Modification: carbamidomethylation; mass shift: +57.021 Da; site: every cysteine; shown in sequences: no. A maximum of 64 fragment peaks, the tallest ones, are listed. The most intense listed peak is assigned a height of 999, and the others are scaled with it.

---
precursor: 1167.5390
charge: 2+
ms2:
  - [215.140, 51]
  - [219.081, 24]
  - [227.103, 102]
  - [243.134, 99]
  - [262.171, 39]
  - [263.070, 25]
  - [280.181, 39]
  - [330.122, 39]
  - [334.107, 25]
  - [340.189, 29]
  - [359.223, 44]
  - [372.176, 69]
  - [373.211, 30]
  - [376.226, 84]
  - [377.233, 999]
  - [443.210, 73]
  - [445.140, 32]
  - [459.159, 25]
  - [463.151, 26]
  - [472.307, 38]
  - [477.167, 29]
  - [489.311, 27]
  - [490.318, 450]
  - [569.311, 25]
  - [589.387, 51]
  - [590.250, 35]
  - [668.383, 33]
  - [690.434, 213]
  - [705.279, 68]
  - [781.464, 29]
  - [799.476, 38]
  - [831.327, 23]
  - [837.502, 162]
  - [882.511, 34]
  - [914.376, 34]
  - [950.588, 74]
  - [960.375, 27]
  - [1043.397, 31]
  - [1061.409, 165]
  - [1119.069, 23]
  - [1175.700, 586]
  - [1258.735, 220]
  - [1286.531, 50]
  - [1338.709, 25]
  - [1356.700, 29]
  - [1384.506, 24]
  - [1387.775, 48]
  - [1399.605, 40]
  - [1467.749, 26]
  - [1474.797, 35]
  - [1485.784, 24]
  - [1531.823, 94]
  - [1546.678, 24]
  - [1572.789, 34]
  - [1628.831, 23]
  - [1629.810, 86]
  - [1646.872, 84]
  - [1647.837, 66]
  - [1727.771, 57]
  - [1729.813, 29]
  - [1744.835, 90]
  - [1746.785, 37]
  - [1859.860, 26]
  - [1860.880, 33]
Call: IEEAM(ox)DGSET(ph)PQLFTVLPEK(+4)
P(correct): 0.99
Also possible: none close
Modified residues: oxidation on M5, phosphorylation on T10 and a SILAC label on K20
Molecular formula: C98H153[2H]4N22O39PS
Precursor mass error: -2.3 ppm
Protein match: Splicing factor 3B subunit 2 (SF3B2, Q13435)
Residues: 771-790
Precursor neutral mass: 2333.063 Da
Residues the ladder does not order: I1-E2, S8-T10, P11-Q12, E19-K20
Peak identities: 215.140 a(2)+ | 219.081 internal AM(ox) | 227.103 internal PE | 243.134 b(2)+ | 262.171 y(2)-H2O+ | 263.070 internal M(ox)D | 280.181 y(2)+ | 334.107 internal AM(ox)D | 340.189 internal LPE | 359.223 y(3)-H2O+ | 372.176 b(3)+ | 377.233 y(3)+ | 443.210 b(4)+ | 463.151 internal EAM(ox)D | 472.307 y(4)-H2O+ | 477.167 internal EEAM(ox) | 490.318 y(4)+ | 589.387 y(5)+ | 590.250 b(5)+ | 690.434 y(6)+ | 705.279 b(6)+ | 831.327 b(8)-H2O+ | 837.502 y(7)+ | 914.376 b(9)-CH4SO+ | 950.588 y(8)+ | 1061.409 b(10)-H3PO4+ | 1175.700 y(10)+ | 1258.735 y(11)-H3PO4+ | 1286.531 b(12)-H3PO4+ | 1338.709 y(11)-H2O+ | 1384.506 b(12)+ | 1387.775 y(12)-H3PO4+ | 1399.605 b(13)-H3PO4+ | 1467.749 y(12)-H2O+ | 1531.823 y(14)-H3PO4+ | 1546.678 b(14)-H3PO4+ | 1572.789 y(13)+ | 1629.810 y(14)+ | 1646.872 y(15)-H3PO4+ | 1744.835 y(15)+ | 1746.785 b(16)-H3PO4+ | 1859.860 b(17)-H3PO4+

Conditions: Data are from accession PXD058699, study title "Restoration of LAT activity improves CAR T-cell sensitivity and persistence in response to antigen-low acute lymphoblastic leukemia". Derived from Homo sapiens. enzyme=trypsin. Recorded on Q Exactive HF-X. Fragments with a clear isotope pattern were recalculated as singly charged ions.